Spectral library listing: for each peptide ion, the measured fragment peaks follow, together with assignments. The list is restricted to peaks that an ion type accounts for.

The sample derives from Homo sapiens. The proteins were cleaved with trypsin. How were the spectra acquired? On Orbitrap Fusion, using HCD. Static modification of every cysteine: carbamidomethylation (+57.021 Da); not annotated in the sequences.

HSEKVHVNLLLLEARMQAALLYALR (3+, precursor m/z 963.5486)
[
136.08=18 = imm. Y
175.12=9 = y1
225.10=25 = b2
354.14=10 = b3
482.23=15 = b4
563.29=35 = b5-H2O
581.30=17 = b5
688.89=23 = y12++
718.36=10 = b6
817.43=8 = b7
866.50=7 = y15++
888.85=7 = y23+++
889.19=14 = y23+++ isotope
923.04=14 = y16++
957.54=32 = precursor-H2O+++
957.88=95 = precursor-NH3+++
979.59=8 = y17++
1036.61=41 = y18++
1086.14=37 = y19++
1154.68=100 = y20++
1204.21=48 = y21++
1204.70=83 = y21++ isotope
1268.26=25 = y22++
1332.77=22 = y23++
1333.27=46 = y23++ isotope
1376.29=17 = y24++
1376.79=36 = y12
]
Reliability: secure, 99%